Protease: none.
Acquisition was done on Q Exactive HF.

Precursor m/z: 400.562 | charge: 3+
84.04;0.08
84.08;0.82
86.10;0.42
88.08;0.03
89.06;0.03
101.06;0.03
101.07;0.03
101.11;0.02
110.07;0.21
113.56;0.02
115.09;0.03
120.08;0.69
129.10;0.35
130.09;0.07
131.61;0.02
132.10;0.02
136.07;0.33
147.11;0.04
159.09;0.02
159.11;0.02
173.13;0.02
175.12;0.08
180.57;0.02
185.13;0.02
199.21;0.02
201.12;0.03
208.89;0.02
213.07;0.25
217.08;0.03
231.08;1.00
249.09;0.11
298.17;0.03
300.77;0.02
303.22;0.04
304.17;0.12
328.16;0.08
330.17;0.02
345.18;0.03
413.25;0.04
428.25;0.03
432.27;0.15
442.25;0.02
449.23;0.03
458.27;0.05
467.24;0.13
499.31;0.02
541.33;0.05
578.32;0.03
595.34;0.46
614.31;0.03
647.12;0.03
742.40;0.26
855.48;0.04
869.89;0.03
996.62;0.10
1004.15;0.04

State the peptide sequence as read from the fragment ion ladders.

Precursor m/z 400.562 at 3+ works out to 1198.664 Da neutral mass.

y ladder, starting at 19.018 for water plus a proton, read from the C-terminus:
y1 147.11: +128.09 = K
y2 303.22: +156.11 = R
y3 432.27: +129.05 = E
y4 595.34: +163.07 = Y
y5 742.40: +147.06 = F
y6 855.48: +113.08 = L/I
Mass difference, last y ion to MH+: 344.19 = an open gap

The b-ion series, read from the N-terminus, with a start of 1.007 (one proton):
b 345.18: +344.17 = an open gap
b 458.27: +113.09 = L/I

These singly charged ions give only part of the sequence: <344.17>LFYERK. L is written for L/I.

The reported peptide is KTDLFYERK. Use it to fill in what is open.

KTD weighs 344.170, for the gap of 344.17.
Calculated mass 1198.635 Da; observed 1198.664 Da.

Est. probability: 99%
Ion assignments:
ion	m/z
immonium K-NH3	84.08
immonium F	120.08
y4	595.34
immonium L/I	86.10
immonium Y	136.07
y5	742.40
y3	432.27
immonium E-H2O	84.04
b3-NH3	328.16
y1-NH3	130.09
b4	458.27
y1	147.11
y2	303.22
y6	855.48
internal-TD	217.08
b3	345.18
y6 2+	428.25
y4 2+	298.17
y4-NH3	578.32
b7 2+	449.23
internal-TDL	330.17
a1	101.11